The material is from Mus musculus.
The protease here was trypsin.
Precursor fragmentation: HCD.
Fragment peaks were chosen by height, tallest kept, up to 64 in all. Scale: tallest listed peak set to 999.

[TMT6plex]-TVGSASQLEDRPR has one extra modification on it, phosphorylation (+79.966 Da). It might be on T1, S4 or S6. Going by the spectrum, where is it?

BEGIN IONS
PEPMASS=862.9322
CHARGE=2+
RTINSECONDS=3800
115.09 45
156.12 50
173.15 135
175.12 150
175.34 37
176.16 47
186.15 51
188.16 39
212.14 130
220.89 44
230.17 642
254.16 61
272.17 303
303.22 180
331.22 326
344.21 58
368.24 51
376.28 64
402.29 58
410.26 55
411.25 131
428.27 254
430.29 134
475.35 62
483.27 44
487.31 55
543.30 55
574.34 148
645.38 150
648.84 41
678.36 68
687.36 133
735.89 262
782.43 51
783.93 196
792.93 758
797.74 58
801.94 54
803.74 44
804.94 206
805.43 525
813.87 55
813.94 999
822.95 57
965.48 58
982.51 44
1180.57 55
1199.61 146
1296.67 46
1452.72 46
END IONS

b4 at 574.34 and b5 at 645.38: consistent with S6, not with S4. The fragment evidence, b1 at 331.22, b4 at 574.34 and b5 at 645.38, agrees with S6 but not with T1. The modification resides on S6; written in full, [TMT6plex]-TVGSAS[Phospho]QLEDRPR.

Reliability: 99%
Peak assignments:
y1 175.12
cleaved tag 230.17
y2-H2O 254.16
y2 272.17
a1 303.22
b1 331.22
a2 402.29
y3-H2O 410.26
y3-NH3 411.25
y3 428.27
b2 430.29
b3 487.31
y4 543.30
b4 574.34
b5 645.38
y12-H3PO4^2+ 648.84
b11-H3PO4^2+ 678.36
precursor-H3PO4^2+ 813.94
y8-H3PO4 982.51
b10-H3PO4 1199.61
y12-H3PO4 1296.67